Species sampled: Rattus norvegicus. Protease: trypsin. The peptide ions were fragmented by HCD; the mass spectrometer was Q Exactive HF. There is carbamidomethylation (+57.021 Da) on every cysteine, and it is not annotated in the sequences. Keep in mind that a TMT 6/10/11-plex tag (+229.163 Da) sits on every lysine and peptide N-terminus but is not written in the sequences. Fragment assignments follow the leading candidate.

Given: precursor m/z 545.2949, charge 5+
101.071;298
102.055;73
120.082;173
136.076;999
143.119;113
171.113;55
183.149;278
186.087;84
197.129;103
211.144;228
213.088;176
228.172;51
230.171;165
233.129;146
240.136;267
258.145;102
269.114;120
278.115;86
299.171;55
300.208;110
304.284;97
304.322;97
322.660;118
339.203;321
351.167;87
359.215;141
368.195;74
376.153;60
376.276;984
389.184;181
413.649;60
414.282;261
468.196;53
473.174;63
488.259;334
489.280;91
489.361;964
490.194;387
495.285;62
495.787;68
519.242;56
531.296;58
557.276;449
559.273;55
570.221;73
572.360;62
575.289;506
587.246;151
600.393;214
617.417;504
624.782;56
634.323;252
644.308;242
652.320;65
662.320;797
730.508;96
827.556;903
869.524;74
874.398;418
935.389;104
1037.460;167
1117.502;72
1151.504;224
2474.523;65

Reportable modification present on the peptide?
The answer is no.

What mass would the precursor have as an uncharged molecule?
Evaluating 5 × (m/z − 1.00728) gives 2721.438 Da.

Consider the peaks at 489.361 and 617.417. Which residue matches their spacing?
The residue mass of glutamine (Q) is 128.059, which matches the gap of 128.056.

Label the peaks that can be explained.
101.071 immonium Q, 102.055 immonium E, 136.076 immonium Y, 143.119 int(GI-CO), 171.113 int(GI), 183.149 int(PL-CO), 186.087 int(QG), 197.129 int(VP), 211.144 int(PL), 213.088 int(PD), 230.171 whole tag, 240.136 int(GIS-H2O), 258.145 int(GIS), 278.115 int(YN), 299.171 int(QGI), 339.203 int(PLQ), 359.215 b1, 376.153 int(PDY), 376.276 y1, 389.184 int(PYQ), 414.282 y5(2+), 488.259 b2, 489.361 y2, 490.194 int(PDYN), 557.276 b3-H2O, 575.289 b3, 587.246 int(PDYNP), 600.393 y3-NH3, 617.417 y3, 634.323 a4, 644.308 b4-H2O, 662.320 b4, 730.508 y4, 827.556 y5, 874.398 b6, 1037.460 b7, 1151.504 b8

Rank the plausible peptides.
EESSPDYNPYQGISVPLQLK (confident, 99%)

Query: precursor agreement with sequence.
Taking 545.2926 as the calculated m/z, the error equals +4.2 ppm.

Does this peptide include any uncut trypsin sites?
There are none.

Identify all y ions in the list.
y1, y2, y3, y4 and y5.

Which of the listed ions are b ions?
b1, b2, b3, b4, b6, b7 and b8.